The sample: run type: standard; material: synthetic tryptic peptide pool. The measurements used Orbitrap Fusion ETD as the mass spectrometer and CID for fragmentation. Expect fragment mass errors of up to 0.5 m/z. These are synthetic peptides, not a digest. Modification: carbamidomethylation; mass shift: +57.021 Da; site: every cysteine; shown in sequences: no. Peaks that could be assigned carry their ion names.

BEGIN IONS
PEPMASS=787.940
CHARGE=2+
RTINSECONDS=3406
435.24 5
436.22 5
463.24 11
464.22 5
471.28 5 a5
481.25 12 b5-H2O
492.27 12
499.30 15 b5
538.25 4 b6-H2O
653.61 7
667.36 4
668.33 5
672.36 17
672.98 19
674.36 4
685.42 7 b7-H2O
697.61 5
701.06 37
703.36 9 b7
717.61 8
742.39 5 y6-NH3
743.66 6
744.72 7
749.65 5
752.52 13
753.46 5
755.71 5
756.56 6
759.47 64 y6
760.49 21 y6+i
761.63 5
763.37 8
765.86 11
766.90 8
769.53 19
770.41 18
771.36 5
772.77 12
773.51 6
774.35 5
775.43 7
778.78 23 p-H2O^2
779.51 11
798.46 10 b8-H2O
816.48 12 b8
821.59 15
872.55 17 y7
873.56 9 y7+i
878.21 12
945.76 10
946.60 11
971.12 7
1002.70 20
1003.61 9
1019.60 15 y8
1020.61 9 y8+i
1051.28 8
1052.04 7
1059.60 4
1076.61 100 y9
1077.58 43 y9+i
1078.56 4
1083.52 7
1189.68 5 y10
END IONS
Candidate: SAQVLGFLRSWTPL (0.98)
Mods: none
Molecular formula: C74H115N19O19
Calculated mass: 1573.8617 Da
Share of listed intensity explained: 48%
Bonds covered: 5 of 13
Cleavage: one end was not made by the enzyme
Order taken from the database: S1-V4, R9-L14